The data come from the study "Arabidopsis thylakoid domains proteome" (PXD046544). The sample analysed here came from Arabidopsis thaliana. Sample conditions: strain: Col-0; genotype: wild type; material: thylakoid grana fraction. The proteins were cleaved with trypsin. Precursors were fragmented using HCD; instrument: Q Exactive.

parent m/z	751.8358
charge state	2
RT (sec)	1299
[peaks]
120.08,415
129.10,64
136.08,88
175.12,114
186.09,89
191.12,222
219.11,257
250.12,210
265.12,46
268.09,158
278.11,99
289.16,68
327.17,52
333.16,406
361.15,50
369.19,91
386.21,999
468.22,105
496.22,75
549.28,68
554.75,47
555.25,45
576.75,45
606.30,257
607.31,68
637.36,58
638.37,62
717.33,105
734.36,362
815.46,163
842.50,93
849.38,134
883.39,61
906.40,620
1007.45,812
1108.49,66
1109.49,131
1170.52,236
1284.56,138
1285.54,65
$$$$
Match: FANYTGDQGYPGGR
Confidence in the match: almost certain
Elemental formula: C66H91N19O22
Calculated monoisotopic mass: 1501.6586 Da
Precursor mass error: -1.0 ppm
Measured neutral mass: 1501.657 Da
Labelled peaks:
| m/z | ion |
|---|---|
| 120.08 | Imm-F |
| 136.08 | Imm-Y |
| 175.12 | y1 |
| 186.09 | AN internal |
| 191.12 | a2 |
| 219.11 | b2 |
| 250.12 | NY-CO internal |
| 265.12 | YT internal |
| 278.11 | NY internal |
| 289.16 | y3 |
| 333.16 | b3 |
| 369.19 | y4-NH3 |
| 386.21 | y4 |
| 468.22 | a4 |
| 496.22 | b4 |
| 549.28 | y5 |
| 606.30 | y6 |
| 717.33 | y7-NH3 |
| 734.36 | y7 |
| 849.38 | y8 |
| 906.40 | y9 |
| 1007.45 | y10 |
| 1170.52 | y11 |
| 1284.56 | y12 |